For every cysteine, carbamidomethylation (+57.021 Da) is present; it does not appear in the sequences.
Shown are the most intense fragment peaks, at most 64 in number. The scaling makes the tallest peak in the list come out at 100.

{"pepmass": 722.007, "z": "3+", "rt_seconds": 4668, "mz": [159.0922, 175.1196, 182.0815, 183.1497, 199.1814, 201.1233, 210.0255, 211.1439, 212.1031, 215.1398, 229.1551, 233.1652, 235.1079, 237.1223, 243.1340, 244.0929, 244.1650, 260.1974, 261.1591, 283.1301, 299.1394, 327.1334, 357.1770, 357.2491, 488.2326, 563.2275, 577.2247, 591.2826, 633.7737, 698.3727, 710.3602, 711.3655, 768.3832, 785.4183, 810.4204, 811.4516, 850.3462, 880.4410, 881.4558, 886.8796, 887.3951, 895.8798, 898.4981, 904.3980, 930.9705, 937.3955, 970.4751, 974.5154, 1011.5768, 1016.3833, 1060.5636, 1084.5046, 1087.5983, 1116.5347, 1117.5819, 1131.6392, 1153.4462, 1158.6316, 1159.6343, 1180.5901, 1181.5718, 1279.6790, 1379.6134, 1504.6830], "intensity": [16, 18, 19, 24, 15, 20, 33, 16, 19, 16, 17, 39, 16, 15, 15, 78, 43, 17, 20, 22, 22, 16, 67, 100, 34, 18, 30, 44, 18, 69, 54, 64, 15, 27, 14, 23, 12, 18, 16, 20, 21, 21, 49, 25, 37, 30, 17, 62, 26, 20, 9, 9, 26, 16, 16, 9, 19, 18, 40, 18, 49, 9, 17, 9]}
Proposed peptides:
- GN[Deamidated]MTEDHVMHLLQNADPLK, high
Modifications: deamidation on N2
Explained intensity: 26%
Bond coverage: 9 of 18
Protein: HLA class II histocompatibility antigen gamma chain (CD74, P04233)
Protein's organism: Homo sapiens
Neutral mass: 2162.999 Da
Residues whose order the peaks leave open: G1-M3, E5-V8, Q13-D16, L18-K19
Peak identities:
357.2491: y3
898.4981: y8
930.9705: y16++
577.2247: b10++
785.4183: y7
1011.5768: y9
904.3980: b16++
895.8798: b16-NH3++
1016.3833: b9
1153.4462: b10
880.4410: y15++
633.7737: b11++
1379.6134: b12
260.1974: y2
768.3832: y7-NH3
1279.6790: y11

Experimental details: This one is from Homo sapiens. Fragmentation | HCD.